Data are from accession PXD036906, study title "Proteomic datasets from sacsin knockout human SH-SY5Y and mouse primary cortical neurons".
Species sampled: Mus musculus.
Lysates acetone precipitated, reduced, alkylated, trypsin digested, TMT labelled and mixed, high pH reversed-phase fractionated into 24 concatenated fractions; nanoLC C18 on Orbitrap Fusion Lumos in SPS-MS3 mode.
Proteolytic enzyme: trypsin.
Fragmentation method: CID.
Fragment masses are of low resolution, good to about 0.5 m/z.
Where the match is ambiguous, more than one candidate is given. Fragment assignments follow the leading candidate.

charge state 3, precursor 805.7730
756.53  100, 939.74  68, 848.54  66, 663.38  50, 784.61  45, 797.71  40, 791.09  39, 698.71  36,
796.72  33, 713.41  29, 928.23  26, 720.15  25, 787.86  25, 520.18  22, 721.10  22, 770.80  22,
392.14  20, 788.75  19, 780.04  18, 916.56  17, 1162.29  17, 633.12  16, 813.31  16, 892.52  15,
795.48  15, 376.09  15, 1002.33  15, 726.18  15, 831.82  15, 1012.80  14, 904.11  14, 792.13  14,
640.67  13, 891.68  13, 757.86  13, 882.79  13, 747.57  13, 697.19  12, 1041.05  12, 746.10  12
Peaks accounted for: 392.14 (y3), 520.18 (y4), 633.12 (y5), 720.15 (y6), 791.09 (y7), 904.11 (y8), 756.53 (b11++), 813.31 (b12++), 848.54 (b13++), 1012.80 (b16++), 1041.05 (b17++), 713.41 (y13-H2O++), 939.74 (b15-H2O++), 792.13 (y7 isotope)
Hits:
1) [TMT6plex]-ELWVQSVQAQILASLQGC[Carbamidomethyl]R, fairly confident, 90%
PTMs: a TMT 6/10/11-plex tag on the N-terminus and carbamidomethylation on C18
Molecular formula: C103[13C]4H176N29[15N]O31S
Mass error: +1.2 ppm
Bonds covered: 7 of 18
From protein: Arf-GAP with GTPase, ANK repeat and PH domain-containing protein 3 (Agap3, Q8VHH5)
Position in protein: 629-647
Species: Mus musculus
Precursor neutral mass: 2414.297 Da
Stretches of unproven order: E1-I11, C18-R19